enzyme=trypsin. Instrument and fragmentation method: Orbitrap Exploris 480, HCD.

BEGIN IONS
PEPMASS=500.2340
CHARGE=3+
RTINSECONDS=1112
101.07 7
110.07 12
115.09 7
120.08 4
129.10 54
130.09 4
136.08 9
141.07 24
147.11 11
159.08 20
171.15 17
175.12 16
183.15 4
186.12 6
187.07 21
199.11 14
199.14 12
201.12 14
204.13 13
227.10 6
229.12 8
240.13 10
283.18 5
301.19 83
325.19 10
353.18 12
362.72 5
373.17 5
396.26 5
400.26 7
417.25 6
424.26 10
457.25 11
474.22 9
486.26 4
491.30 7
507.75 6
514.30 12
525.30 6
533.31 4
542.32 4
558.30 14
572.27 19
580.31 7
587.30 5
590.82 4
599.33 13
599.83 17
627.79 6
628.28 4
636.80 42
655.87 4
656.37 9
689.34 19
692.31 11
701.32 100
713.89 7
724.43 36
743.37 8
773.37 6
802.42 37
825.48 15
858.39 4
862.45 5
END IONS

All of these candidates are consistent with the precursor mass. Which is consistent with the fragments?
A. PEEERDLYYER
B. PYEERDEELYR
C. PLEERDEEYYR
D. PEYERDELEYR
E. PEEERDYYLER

Answer: E
For the b and y ions, the match counts are 8 for A, 3 for B, 2 for C, 5 for D and 10 for E.

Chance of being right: 99%
Fragment annotation:
mz,ion
136.08,Imm-Y
175.12,y1
199.11,a2
227.10,b2
417.25,y3
507.75,y7++
572.27,y8++
580.31,y4
627.79,y9-H2O++
628.28,y9-NH3++
636.80,y9++
692.31,y10-H2O++
701.32,y10++
743.37,y5
858.39,y6